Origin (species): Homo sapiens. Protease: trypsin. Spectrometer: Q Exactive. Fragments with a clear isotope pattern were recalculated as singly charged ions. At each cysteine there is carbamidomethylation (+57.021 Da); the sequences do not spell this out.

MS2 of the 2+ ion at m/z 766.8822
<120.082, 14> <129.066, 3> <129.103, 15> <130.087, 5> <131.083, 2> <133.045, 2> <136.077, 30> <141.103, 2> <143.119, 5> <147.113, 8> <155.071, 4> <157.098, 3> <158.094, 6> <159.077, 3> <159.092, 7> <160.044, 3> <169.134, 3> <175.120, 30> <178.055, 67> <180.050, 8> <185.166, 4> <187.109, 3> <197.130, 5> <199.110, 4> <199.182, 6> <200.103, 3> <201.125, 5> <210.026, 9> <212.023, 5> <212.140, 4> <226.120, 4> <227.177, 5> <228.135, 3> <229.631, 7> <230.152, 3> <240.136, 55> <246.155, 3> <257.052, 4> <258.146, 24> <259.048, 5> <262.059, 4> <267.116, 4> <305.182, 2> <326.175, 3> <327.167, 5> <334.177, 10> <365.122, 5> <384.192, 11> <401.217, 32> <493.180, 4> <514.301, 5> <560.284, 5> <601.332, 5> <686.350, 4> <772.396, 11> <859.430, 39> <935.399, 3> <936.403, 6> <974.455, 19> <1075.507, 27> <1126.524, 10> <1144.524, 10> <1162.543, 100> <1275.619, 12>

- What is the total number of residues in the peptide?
  Its length is 15 residues.

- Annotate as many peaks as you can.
  175.120 is y1 +R, 401.217 is y3 +PE, 514.301 is y4 +L, 601.332 is y5 +S, 772.396 is y7 +GN, 859.430 is y8 +S, 974.455 is y9 +D, 1075.507 is y10 +T, 1162.543 is y11 +S, 1275.619 is y12 +I, 258.146 is b3 +GSL, 158.094 is y1-NH3, 384.192 is y3-NH3, 1144.524 is y11-H2O, 686.350 is y13-NH3++, 240.136 is b3-H2O, 230.152 is a3, 199.182 is internal-LI-CO, 201.125 is internal-SL, 227.177 is internal-LI

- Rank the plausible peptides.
  GSLISTDSGNSLPER 0.99

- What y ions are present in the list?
  y1, y3, y4, y5, y7, y8, y9, y10, y11 and y12.